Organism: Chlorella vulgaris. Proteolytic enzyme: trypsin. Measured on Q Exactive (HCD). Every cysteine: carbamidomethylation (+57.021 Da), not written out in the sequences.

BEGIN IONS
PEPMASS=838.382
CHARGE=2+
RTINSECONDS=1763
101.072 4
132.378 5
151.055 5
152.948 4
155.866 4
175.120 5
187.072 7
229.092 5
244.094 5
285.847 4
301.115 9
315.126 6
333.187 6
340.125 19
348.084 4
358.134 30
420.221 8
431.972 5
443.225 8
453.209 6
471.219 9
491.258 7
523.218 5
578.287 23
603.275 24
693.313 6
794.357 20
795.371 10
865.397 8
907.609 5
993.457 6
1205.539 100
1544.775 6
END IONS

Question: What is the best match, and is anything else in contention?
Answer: IGGGGEPDQATDSASASR
Confidence: 99%

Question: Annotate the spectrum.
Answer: immonium Q (101.072), y1 (175.120), internal GE (187.072), internal GGGG (229.092), internal DQ (244.094), internal GGGE (301.115), y3 (333.187), y4 (420.221), a6 (443.225), b6-H2O (453.209), b6 (471.219), y5 (491.258), y6 (578.287), y12++ (603.275), y7 (693.313), y8 (794.357), y9 (865.397), y10 (993.457), y12 (1205.539)

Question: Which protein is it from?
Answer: Uncharacterized protein (D9Q98_008183, A0A9D4TG56), residues 26 to 43.

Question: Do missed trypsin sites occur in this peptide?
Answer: There are none.

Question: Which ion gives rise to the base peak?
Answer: It is y12 at m/z 1205.539: the last 12 residues (PDQATDSASASR), charge 1+.

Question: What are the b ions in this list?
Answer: b6.